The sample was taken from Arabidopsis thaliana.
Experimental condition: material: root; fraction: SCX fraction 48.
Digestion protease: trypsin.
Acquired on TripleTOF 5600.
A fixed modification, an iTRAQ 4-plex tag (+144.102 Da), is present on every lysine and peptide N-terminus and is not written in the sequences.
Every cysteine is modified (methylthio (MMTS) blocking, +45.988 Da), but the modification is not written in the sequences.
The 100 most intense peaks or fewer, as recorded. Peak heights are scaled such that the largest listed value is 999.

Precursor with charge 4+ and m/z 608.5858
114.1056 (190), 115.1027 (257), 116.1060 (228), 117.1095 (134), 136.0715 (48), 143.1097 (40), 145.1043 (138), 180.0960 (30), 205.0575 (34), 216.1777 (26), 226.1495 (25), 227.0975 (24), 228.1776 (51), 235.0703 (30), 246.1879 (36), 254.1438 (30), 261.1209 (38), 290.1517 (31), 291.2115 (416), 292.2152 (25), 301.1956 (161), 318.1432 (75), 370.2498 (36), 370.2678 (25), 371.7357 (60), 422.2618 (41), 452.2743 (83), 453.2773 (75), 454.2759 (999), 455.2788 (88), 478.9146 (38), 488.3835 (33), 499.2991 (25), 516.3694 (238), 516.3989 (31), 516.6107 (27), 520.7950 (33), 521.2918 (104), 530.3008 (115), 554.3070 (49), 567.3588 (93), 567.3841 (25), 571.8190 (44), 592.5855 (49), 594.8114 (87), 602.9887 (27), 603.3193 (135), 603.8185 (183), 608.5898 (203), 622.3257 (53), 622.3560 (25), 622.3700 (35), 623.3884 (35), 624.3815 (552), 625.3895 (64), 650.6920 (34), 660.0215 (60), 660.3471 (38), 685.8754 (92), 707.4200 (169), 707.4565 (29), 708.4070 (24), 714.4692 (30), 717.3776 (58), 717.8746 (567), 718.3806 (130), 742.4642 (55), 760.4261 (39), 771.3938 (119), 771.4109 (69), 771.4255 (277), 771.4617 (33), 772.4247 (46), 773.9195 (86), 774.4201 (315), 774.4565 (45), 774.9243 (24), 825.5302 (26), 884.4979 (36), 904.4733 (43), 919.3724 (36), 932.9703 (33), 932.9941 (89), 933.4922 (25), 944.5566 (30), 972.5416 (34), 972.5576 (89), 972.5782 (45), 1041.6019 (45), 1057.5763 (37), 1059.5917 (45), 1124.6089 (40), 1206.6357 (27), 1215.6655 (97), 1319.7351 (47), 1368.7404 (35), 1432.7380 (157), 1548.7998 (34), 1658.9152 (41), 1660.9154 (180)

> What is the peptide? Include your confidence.
  VKPETESM[+15.9949]IDLLM[+15.9949]GIYK (secure)

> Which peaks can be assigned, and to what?
mz,ion
291.2115,y1
454.2759,y2
567.3588,y3
624.3815,y4
771.4255,y5
884.4979,y6
499.2991,y7^2+
516.3694,b2
742.4642,b4
371.7357,b4^2+
422.2618,b5^2+
972.5576,b6
1059.5917,b7
530.3008,b7^2+
1206.6357,b8
603.8185,b8^2+
1319.7351,b9
660.3471,b9^2+
717.8746,b10^2+
774.4201,b11^2+
1660.9154,b12
904.4733,b13^2+
932.9941,b14^2+
707.4200,y5-CH4SO
521.2918,b7-H2O^2+
594.8114,b8-H2O^2+
488.3835,a2
714.4692,a4
592.5855,precursor-CH4SO^4+
114.1056,reporter ion
115.1027,reporter ion
116.1060,reporter ion
117.1095,reporter ion
292.2152,y1 isotope
455.2788,y2 isotope
625.3895,y4 isotope
718.3806,b10^2+ isotope
772.4247,y5 isotope
774.9243,b11^2+ isotope
933.4922,b14^2+ isotope

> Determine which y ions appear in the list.
y1, y2, y3, y4, y5, y6 and y7.

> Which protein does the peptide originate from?
Cytochrome P450 83A1 (CYP83A1, P48421), residues 261 to 277; it is shared, with other genes numbering 2.

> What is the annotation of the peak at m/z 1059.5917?
Peak m/z 1059.5917 -> b7: the first 7 residues (VKPETES), charge 1+.

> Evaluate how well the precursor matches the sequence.
The theoretical m/z is 608.5852, which gives an error of +1.0 ppm.